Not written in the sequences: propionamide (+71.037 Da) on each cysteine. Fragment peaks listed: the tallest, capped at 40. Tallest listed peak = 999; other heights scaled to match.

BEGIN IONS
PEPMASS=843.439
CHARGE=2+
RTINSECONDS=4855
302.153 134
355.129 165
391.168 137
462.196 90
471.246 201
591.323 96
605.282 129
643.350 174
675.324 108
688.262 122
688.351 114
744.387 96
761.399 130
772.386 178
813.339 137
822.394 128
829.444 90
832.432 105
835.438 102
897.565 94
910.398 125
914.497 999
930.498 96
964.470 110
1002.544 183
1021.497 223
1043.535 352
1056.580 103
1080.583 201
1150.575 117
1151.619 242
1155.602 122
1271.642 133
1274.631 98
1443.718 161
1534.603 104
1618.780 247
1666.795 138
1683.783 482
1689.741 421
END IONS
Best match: AVMIDLEPTVVDEVR
How sure: 0.90
Runners-up: none found
Molecular formula: C73H124N18O25S; Monoisotopic mass: 1684.8706 Da; Explained intensity: 30%; Protein match: Tubulin alpha-8 chain (TUBA8, Q9NY65); Position in protein: 65-79; Residues the ladder does not order: A1-M3, D5-L6, P8-R15
Peak annotations: [(302.15, "b3"), (471.25, "int IDLE"), (643.35, "b6"), (772.39, "b7"), (914.50, "y8"), (1043.54, "y9"), (1271.64, "y11")]

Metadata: Taxon: Homo sapiens. Cleavage enzyme: trypsin. Spectra from timsTOF Pro.